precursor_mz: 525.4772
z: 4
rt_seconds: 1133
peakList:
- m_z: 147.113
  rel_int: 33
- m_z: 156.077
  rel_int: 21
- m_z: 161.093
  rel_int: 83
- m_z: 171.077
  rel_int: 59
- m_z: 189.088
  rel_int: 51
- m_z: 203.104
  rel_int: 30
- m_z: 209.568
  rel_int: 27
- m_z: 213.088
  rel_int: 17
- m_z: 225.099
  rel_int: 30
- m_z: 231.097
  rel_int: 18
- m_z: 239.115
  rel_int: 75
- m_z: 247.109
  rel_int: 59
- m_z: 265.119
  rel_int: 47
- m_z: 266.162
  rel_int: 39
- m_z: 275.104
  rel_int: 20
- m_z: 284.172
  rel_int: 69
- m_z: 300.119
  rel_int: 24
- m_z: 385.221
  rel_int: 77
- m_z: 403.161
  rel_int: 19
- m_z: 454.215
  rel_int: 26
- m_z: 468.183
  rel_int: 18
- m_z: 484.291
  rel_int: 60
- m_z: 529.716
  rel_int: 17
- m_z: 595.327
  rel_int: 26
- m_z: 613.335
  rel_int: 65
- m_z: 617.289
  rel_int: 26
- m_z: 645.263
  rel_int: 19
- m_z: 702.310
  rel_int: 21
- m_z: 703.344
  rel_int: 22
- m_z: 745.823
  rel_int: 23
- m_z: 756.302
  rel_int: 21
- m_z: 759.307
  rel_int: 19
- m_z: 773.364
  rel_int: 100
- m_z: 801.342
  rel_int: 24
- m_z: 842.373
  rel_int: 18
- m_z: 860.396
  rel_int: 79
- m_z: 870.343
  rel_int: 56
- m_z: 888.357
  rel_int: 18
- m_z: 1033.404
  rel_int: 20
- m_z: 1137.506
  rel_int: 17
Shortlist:
1. STEYQSHENYSC[Carbamidomethyl]EVTHK | 99%
Modifications: carbamidomethylation on C12
Error: +4.7 ppm
Explained intensity: 71%
Cleavages seen: 11 of 16
Precursor neutral mass: 2097.880 Da
Order not fixed by the main ion series: S1-T2, E3-Q5, H7-E8, N9-Y10
Fragment matches:
- 147.113: y1 +K
- 284.172: y2 +H
- 385.221: y3 +T
- 484.291: y4 +V
- 613.335: y5 +E
- 773.364: y6 +C[Carbamidomethyl]
- 860.396: y7 +S
- 1137.506: y9 +NY
- 702.310: y11^2+ +HE
- 745.823: y12^2+ +S
- 189.088: b2 +ST
- 266.162: y2-H2O
- 595.327: y5-H2O
- 801.342: y13-NH3^2+
- 171.077: b2-H2O
- 300.119: b3-H2O
- 529.716: b9-H2O^2+
- 161.093: a2
- 203.104: int(TE-CO)
- 213.088: int(TE-H2O)
- 225.099: int(SH)
- 231.097: int(TE)
- 239.115: int(TH)
- 468.183: int(SHEN)

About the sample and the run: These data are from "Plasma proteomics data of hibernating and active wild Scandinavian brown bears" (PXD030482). Biological source: Ursus arctos arctos. Recorded for this sample: material: blood plasma (EDTA); extract: 50K MWCO filter permeate. For digestion, trypsin was used. Fragmentation by HCD; spectra measured on Q Exactive HF.